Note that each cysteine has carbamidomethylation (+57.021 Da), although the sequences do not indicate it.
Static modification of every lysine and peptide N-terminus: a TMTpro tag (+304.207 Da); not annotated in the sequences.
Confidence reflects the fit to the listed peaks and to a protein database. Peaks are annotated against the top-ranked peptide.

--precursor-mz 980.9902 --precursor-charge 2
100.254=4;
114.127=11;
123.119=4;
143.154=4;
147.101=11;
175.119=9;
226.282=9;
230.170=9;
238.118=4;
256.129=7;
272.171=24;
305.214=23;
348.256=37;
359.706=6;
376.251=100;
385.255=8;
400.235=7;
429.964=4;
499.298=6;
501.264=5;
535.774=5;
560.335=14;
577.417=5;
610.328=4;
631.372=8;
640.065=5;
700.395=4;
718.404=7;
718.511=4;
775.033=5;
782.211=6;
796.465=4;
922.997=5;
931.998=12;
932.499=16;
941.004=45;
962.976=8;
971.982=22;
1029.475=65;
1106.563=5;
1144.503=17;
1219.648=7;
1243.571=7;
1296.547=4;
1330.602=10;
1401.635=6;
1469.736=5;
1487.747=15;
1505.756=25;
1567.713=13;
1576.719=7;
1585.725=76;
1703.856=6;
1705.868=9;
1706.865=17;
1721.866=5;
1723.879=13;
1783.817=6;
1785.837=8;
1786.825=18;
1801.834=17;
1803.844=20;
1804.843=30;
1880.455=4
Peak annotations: y1 +R 175.119 | y2 +P 272.171 | y3 +L 385.255 | y4 +N 499.298 | y8 1029.475 | y9 +D 1144.503 | y10 +V 1243.571 | y11 +S 1330.602 | y12 +A 1401.635 | y14 +PS 1585.725 | b1 +A 376.251 | b3 +PS 560.335 | b4 +A 631.372 | b5 +S 718.404 | b7 +VD 932.499 | b9 +SS 1106.563 | b10 +L 1219.648 | b12 +Y[Phospho]N 1576.719 | y14-H2O 1567.713 | b5-H2O 700.395 | a1 348.256 | parent-H3PO4++ 931.998 | parent-H2O++ 971.982 | int PSA-H2O 238.118 | int PSA 256.129 | whole tag 305.214
Possible identities:
* APSASVDSSLY[Phospho]NLPR	0.99
Modifications: phosphorylation on Y11 | Monoisotopic mass: 1959.9628 Da | Precursor mass error: +1.6 ppm | From protein: GRB2-associated-binding protein 1 (GAB1, Q13480) | Position in protein: 249-263 | Protein's organism: Homo sapiens

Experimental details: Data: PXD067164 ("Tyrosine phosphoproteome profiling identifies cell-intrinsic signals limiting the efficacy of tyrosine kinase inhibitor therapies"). In terms of species, the sample is from Homo sapiens. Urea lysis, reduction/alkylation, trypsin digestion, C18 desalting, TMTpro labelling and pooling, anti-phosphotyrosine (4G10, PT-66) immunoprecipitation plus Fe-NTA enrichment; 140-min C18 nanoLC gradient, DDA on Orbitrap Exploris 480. Experimental condition: material: cultured cancer cells; medium: RPMI-1640 with 10% FBS; extract: phosphotyrosine peptide immunoprecipitation then Fe-NTA enrichment. The protein sample was treated with trypsin for digestion. Which instrument and fragmentation? Orbitrap Exploris 480 and HCD.